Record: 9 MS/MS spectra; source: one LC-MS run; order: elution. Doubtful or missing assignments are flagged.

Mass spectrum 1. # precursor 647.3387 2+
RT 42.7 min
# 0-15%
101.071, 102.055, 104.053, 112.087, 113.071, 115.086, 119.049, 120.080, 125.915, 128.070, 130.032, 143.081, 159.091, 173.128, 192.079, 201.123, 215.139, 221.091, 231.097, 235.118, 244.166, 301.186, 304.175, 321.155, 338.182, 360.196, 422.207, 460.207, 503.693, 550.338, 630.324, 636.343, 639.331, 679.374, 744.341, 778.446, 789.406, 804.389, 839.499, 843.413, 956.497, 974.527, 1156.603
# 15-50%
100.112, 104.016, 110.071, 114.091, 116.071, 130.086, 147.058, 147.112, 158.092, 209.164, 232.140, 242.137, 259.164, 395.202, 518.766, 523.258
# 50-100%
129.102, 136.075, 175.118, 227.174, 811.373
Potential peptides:
1. C[Propionamide]QGRVEVLYR, probability 0.70
2. something unlisted, probability 0.30
Annotated peaks:
immonium Q: 101.07
immonium E: 102.06
immonium R-NH3: 112.09
immonium Y: 136.08
a1: 147.06
y1-NH3: 158.09
y1: 175.12
y2-NH3: 321.16
y2: 338.18
b7++: 422.21
y4: 550.34
y5: 679.37
b6: 744.34
y6: 778.45
b7: 843.41
b8: 956.50
y8-NH3: 974.53

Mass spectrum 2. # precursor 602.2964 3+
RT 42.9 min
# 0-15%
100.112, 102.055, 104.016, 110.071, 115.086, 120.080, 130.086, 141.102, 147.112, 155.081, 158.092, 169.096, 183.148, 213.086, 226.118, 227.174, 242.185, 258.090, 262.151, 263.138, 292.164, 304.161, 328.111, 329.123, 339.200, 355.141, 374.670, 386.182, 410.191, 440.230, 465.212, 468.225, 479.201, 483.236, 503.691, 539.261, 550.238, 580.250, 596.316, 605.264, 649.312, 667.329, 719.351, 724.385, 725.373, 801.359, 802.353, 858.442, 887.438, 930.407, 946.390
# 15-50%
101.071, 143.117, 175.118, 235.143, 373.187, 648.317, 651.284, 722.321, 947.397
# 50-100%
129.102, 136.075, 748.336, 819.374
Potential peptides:
1. VYKPCGPIQPATC[Propionamide]NSR, probability 0.70
2. something unlisted, probability 0.30
Annotated peaks:
immonium Q: 101.07
immonium Y: 136.08
int. PA-CO: 141.10
int. GP: 155.08
y1-NH3: 158.09
int. PA: 169.10
y1: 175.12
int. QP: 226.12
a2: 235.14
int. PCG: 258.09
y2: 262.15
b2: 263.14
int. YK: 292.16
int. PIQ: 339.20
int. PCGP: 355.14
b7++: 373.19
int. KPCG: 386.18
y7++: 410.19
y8-H2O++: 465.21
int. PCGPI: 468.23
y4: 550.24
b6: 648.32
y5: 651.28
y6: 722.32
y7-H2O: 801.36
y7-NH3: 802.35
y7: 819.37
b8: 858.44
y8-NH3: 930.41

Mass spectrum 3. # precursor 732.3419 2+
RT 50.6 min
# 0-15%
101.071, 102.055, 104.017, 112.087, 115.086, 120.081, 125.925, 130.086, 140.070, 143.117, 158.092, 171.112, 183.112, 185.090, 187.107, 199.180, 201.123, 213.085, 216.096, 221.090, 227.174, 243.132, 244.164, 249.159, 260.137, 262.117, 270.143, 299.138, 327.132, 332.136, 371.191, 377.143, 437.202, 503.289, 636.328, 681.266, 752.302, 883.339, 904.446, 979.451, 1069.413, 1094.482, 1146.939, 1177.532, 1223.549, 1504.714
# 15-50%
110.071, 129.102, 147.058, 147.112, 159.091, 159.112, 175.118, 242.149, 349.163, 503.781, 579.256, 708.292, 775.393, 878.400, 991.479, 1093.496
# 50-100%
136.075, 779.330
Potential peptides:
1. VAAENMYGVGEPVQ, probability 0.30
2. something unlisted, probability 0.70
Annotated peaks:
immonium Q: 101.07
immonium E: 102.06
immonium Y: 136.08
a2: 143.12
b2: 171.11
b3: 242.15
b4: 371.19
b7: 779.33
y9: 979.45
y10: 1093.50

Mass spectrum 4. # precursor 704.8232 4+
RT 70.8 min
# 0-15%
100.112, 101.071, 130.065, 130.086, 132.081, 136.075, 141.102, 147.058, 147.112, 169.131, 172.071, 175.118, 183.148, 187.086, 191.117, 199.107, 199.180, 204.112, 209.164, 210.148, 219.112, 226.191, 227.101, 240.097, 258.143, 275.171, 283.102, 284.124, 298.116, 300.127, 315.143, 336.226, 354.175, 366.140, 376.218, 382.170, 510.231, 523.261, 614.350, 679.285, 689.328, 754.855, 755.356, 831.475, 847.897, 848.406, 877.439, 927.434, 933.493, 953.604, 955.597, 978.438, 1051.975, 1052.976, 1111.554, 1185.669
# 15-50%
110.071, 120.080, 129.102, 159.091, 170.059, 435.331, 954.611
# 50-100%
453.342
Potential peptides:
1. WQEGNVFSC[Propionamide]SVMHEALHNHYTQK, probability 0.40
2. something unlisted, probability 0.60
Annotated peaks:
immonium Q: 101.07
immonium H: 110.07
immonium F: 120.08
y1-H2O: 129.10
y1-NH3: 130.09
immonium Y: 136.08
y1: 147.11
immonium W: 159.09
y2-NH3: 258.14
y2: 275.17
b2-NH3: 298.12
b2: 315.14
y3: 376.22
y11++: 689.33
y12++: 754.86
y12++ M+1: 755.36
y14++: 847.90
y14++ M+1: 848.41
y7: 927.43
y16++: 978.44
y17++: 1051.98
y9: 1111.55

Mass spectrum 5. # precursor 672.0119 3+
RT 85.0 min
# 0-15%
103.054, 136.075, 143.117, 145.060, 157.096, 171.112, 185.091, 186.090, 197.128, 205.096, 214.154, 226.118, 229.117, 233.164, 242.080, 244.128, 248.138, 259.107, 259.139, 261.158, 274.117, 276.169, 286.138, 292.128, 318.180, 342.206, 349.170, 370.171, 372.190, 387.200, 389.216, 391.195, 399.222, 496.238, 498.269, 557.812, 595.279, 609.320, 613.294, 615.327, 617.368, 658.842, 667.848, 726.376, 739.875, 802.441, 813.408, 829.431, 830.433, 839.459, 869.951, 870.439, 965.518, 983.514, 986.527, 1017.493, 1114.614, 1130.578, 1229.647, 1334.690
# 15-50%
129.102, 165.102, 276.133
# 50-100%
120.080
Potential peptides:
1. VVGQVNVEMDATPGIDLTR, probability 0.40
2. something unlisted, probability 0.60
Annotated peaks:
y4-NH3++: 244.13
y2-NH3: 259.14
y2: 276.17
y5: 617.37

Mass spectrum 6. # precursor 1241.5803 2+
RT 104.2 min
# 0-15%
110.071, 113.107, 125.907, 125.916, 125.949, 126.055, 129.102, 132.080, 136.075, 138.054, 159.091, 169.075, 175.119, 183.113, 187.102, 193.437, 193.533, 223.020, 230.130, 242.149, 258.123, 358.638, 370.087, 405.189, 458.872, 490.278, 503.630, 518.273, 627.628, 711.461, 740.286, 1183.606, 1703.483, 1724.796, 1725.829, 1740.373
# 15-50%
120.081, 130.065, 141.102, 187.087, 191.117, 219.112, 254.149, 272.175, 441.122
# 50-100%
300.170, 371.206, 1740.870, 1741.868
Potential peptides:
1. WIDGPPGSVMGRAEEDASPAWPR via the M+1 peak, probability 0.40
2. something unlisted, probability 0.60
Annotated peaks:
immonium W: 159.09
y1: 175.12
y2: 272.18
b2: 300.17

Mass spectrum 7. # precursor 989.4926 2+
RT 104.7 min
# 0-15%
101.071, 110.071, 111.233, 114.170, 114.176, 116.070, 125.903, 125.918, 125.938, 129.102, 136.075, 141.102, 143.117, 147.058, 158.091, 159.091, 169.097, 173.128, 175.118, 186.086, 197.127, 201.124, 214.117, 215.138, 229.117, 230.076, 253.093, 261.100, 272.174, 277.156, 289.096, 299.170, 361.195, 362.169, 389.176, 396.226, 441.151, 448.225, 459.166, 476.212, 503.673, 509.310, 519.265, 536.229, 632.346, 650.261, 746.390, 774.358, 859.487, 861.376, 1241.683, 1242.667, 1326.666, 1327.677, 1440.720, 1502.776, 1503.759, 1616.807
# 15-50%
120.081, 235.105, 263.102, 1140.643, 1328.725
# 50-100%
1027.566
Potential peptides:
1. DFVNC[Propionamide]STLPALNLASWR, probability 0.90
Modified residues: propionamide on C5 | Elemental formula: C88H136N24O26S | Monoisotopic mass: 1976.9778 Da | Mass error: -3.6 ppm | Explained intensity: 73% | Bonds covered: 14 of 16 | From protein: Myeloperoxidase (MPO, P05164)
Annotated peaks:
immonium F: 120.08
int. PA-CO: 141.10
y1-NH3: 158.09
immonium W: 159.09
int. PA: 169.10
y1: 175.12
int. TL-H2O: 197.13
int. VN: 214.12
int. TL: 215.14
a2: 235.11
int. NC[Propionamide]-CO: 261.10
b2: 263.10
int. NC[Propionamide]: 289.10
int. ALN: 299.17
y2: 361.20
b3: 362.17
y3: 448.23
b4: 476.21
int. PALNL: 509.31
y4: 519.27
y5: 632.35
b5: 650.26
y6: 746.39
y7: 859.49
y9: 1027.57
y10: 1140.64
y11: 1241.68
y12: 1328.73
y13: 1502.78
y14: 1616.81

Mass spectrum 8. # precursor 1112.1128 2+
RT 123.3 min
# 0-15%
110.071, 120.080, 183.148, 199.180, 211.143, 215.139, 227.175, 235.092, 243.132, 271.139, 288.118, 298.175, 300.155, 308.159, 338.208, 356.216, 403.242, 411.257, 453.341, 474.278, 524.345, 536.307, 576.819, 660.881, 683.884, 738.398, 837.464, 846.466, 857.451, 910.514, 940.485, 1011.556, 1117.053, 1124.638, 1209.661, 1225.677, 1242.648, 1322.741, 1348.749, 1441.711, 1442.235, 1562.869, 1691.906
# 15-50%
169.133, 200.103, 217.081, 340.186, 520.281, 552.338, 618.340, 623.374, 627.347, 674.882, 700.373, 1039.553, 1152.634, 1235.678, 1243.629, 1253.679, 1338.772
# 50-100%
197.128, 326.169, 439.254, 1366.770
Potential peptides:
1. VFRAPEPLELTLPVELLADT, probability 0.99
Modified residues: none | Elemental formula: C103H167N23O31 | Monoisotopic mass: 2222.2198 Da | Mass error: -4.0 ppm | Explained intensity: 69% | Bonds covered: 11 of 19 | From protein: BPI fold-containing family B member 2 (BPIFB2, Q8N4F0)
Annotated peaks:
immonium F: 120.08
y2-H2O: 217.08
y2: 235.09
y3-H2O: 288.12
int. LAD: 300.16
int. PVE-H2O: 308.16
int. PVE: 326.17
int. LEL-H2O: 338.21
int. EPL: 340.19
int. LEL: 356.22
b3: 403.24
int. TLPV: 411.26
int. LPVE: 439.25
b4: 474.28
int. PVELL: 552.34
b10++: 576.82
b11-H2O++: 618.34
int. PVELLA: 623.37
b11++: 627.35
b12-H2O++: 674.88
b12++: 683.88
b6: 700.37
b15-H2O++: 837.46
b15++: 846.47
y8: 857.45
b8: 910.51
a9: 1011.56
b9: 1039.55
a10: 1124.64
b10: 1152.63
a11: 1225.68
b11-H2O: 1235.68
b11: 1253.68
a12: 1338.77
b12-H2O: 1348.75
b12: 1366.77
b14: 1562.87
b15: 1691.91

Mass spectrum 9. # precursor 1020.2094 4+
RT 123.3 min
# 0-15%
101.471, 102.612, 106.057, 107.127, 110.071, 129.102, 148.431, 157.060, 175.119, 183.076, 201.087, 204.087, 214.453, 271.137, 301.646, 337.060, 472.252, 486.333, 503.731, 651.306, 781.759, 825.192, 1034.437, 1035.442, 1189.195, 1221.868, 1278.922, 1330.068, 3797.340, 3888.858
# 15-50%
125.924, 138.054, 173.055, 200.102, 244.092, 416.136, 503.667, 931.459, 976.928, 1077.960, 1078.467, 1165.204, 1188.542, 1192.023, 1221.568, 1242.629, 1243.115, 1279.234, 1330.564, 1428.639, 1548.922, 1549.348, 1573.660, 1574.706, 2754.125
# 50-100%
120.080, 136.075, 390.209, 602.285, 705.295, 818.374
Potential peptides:
1. DGAGDVAFIRESTVFEDLSDEAERDEYELLCPDNTR via the M+1 peak, probability 0.90
Modified residues: none | Elemental formula: C172H262N46O67S | Monoisotopic mass: 4075.8229 Da | Explained intensity: 54% | Bonds covered: 14 of 35 | From protein: Lactotransferrin (LTF, P02788)
Annotated peaks:
immonium F: 120.08
immonium Y: 136.08
b2: 173.06
y1: 175.12
int. EA-H2O: 183.08
int. EA: 201.09
b3: 244.09
y5++: 301.65
y3: 390.21
b5: 416.14
y5: 602.29
b13-H2O++: 651.31
y6: 705.30
y7: 818.37
y8: 931.46
y16++: 976.93
y17++: 1034.44
y18++: 1077.96
y18++ M+1: 1078.47
y20++: 1192.02
y22++: 1330.07
y22++ M+1: 1330.56
b28++: 1573.66

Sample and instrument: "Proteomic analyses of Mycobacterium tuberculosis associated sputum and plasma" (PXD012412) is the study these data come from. Species in the dataset: Mycobacterium tuberculosis and Homo sapiens. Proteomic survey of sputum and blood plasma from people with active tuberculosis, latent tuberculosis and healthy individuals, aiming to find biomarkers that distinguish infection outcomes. Recorded for this sample: extract: FASP tryptic digest. Digestion enzyme: trypsin. MS/MS on Q Exactive, fragmentation by HCD.